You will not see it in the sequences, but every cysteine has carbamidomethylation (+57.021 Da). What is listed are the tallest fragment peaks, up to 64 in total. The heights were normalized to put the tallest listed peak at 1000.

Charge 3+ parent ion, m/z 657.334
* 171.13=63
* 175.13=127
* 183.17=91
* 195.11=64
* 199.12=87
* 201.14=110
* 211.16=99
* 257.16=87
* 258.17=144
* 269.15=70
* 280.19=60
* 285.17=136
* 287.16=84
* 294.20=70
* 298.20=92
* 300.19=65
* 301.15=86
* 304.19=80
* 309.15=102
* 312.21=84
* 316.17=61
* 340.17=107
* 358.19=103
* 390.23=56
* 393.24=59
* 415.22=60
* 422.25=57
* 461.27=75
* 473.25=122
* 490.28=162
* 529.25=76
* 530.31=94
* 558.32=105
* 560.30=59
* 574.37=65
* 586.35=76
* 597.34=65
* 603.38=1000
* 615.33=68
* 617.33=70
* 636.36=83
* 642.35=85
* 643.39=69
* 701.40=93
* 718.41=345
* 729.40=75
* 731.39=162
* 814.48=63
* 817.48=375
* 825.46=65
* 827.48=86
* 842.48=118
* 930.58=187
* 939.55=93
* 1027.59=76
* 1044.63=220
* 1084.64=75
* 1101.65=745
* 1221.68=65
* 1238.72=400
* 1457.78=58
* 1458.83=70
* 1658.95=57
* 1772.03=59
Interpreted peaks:
171.13 → a2
175.13 → y1
199.12 → b2
287.16 → y2-NH3
294.20 → b3-H2O
304.19 → y2
312.21 → b3
473.25 → y3-NH3
490.28 → y3
586.35 → y4-NH3
603.38 → y4
701.40 → y11(2+) or y5-NH3
718.41 → y5
817.48 → y6
930.58 → y7
1027.59 → y8-NH3
1044.63 → y8
1084.64 → y9-NH3
1101.65 → y9
1221.68 → y10-NH3
1238.72 → y10
1458.83 → y12
1658.95 → y14
1772.03 → y15
Proposed sequence: TPLSLGYHGNIVDLWER
ID confidence: very strong
Could also be: none found
Chemical formula: C90H136N24O26
Bond coverage: 13 of 16
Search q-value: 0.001

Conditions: The biological source of the sample is Sparus aurata. Recorded for this sample: material: liver (pool of three fish); time: t0 (start, 18 °C); medium: experimental feed formulation; setting: recirculating aquaculture system tanks; extract: urea/thiourea/CHAPS protein extract, filter-aided tryptic digest. Proteolysis was carried out with trypsin. Spectrometer: Q-Tof Ultima. MS2 resolution: low (0.5 m/z tolerance).